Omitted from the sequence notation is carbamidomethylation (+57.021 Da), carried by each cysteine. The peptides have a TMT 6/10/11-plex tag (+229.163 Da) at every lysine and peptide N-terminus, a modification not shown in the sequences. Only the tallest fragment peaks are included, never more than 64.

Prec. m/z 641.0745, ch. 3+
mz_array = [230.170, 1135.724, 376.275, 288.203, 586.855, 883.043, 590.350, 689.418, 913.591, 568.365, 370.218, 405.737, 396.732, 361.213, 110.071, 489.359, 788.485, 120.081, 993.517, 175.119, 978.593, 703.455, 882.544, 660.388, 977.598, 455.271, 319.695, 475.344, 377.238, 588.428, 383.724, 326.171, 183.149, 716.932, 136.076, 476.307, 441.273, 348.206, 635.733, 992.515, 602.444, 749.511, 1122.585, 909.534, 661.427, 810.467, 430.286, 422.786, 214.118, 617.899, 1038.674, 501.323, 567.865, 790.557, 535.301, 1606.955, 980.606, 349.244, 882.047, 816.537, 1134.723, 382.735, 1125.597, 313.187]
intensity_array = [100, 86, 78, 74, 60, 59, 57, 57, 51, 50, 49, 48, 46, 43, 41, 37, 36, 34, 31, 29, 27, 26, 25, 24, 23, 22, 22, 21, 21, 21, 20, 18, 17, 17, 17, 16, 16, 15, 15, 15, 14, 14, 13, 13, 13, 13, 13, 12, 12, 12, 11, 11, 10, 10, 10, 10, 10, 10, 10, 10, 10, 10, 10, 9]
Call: GKISVNDFIIK [near certain]
Mods: only the fixed ones; Chemical formula: C81[13C]12H156N17[15N]3O22; Calculated monoisotopic mass: 1920.2017 Da; Precursor mass error: +0.0 ppm; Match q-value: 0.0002; Protein match: Dihydrolipoyllysine-residue acetyltransferase component of pyruvate dehydrogenase complex, mitochondrial (Dlat, Q8BMF4); Residues: 467-477; Taxon: Mus musculus; Order not shown by the fragments: G1-S4, V5-D7
Fragment annotation: 120.08 = Imm-F, 230.17 = intact tag, 376.28 = y1, 422.79 = b4++, 489.36 = y2, 586.86 = b7++, 602.44 = y3, 660.39 = b8++, 716.93 = b9++, 749.51 = y4
Looks chimeric with: FVNVVPTFGKK, 3+, precursor 641.74. Ions: 476.31 = b2, 590.35 = b3, 689.42 = b4, 788.49 = b5, 790.56 = y3, 1038.67 = y5, 1135.72 = y6

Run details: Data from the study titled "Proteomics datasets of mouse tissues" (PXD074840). The sample was obtained from Mus musculus. Recorded for this sample: strain: C57BL/6N; sex: male and female mixed in TMT set. Protease for the digest: trypsin. Acquisition details: instrument Orbitrap Exploris 240, fragmentation HCD.